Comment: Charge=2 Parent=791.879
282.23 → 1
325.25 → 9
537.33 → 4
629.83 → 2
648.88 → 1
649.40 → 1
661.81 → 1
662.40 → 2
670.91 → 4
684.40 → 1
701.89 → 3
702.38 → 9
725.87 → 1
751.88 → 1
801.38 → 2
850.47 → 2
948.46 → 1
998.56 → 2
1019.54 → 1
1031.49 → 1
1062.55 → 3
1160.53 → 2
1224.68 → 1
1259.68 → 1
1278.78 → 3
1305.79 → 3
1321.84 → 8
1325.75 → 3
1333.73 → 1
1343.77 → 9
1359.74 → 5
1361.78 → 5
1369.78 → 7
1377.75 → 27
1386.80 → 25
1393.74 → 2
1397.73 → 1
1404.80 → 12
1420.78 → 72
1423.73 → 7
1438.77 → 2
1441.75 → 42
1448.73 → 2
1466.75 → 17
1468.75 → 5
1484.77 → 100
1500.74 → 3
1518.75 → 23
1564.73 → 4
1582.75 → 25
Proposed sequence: R[+6.0201]R[+6.0201]ET[+79.9663]PS[+79.9663]PR[+6.0201]PM[+15.9949]R[+6.0201], probability 90%
Mods: a heavy SILAC label on R1, a heavy SILAC label on R2, phosphorylation on T4, phosphorylation on S6, a heavy SILAC label on R8, oxidation on M10 and a heavy SILAC label on R11
Molecular formula: C32[13C]24H101N23O23P2S
Backbone bonds with an ion: 3 of 10
From protein: Serine/arginine repetitive matrix protein 2 (SRRM2, Q9UQ35)
Organism: Homo sapiens
Measured neutral mass: 1581.743 Da
Residues whose order the peaks leave open: E3-T4, P5-S6, P7-R11
Ion assignments: 684.40 -> y5+, 948.46 -> y7+, 325.25 -> b2+, 850.47 -> y7-H3PO4+, 1031.49 -> y8-H3PO4+, 1160.53 -> y9-H3PO4+, 537.33 -> b4-H3PO4+, 801.38 -> b6-H3PO4+, 1582.75 -> p+

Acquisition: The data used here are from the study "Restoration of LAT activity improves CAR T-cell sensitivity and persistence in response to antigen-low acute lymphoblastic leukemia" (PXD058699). Sample species: Homo sapiens. The digesting enzyme was trypsin. The spectra were recorded on Q Exactive HF-X. Note that fragments of known charge are reported as if singly charged.